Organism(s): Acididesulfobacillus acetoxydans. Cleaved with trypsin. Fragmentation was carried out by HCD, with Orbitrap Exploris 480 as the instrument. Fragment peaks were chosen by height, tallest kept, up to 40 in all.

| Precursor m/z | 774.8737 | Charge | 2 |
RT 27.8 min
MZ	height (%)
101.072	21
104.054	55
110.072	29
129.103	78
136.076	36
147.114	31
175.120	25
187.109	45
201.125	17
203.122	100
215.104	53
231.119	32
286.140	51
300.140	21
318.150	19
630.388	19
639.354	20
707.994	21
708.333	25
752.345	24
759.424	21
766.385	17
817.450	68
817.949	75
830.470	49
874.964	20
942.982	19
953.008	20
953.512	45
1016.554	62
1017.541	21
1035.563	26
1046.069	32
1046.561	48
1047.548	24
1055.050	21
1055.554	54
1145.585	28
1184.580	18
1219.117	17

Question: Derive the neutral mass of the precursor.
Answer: 1547.733 Da, from (m/z − 1.00728) × 2.

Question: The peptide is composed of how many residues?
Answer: Number of residues: 13.

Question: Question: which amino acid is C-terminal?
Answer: Lysine, written K.

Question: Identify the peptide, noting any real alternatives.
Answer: MGNTEWAEEQILK (confidence 99%)

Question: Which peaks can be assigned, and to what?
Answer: 129.103 y1-18 | 1016.554 y8 | 104.054 imm(M) | 830.470 y7 | 147.114 y1 | 1145.585 y9 | 759.424 y6 | 101.072 imm(Q) | 630.388 y5

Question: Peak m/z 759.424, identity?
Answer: Assignment for m/z 759.424: y6, i.e. the last 6 residues (EEQILK), charge 1+.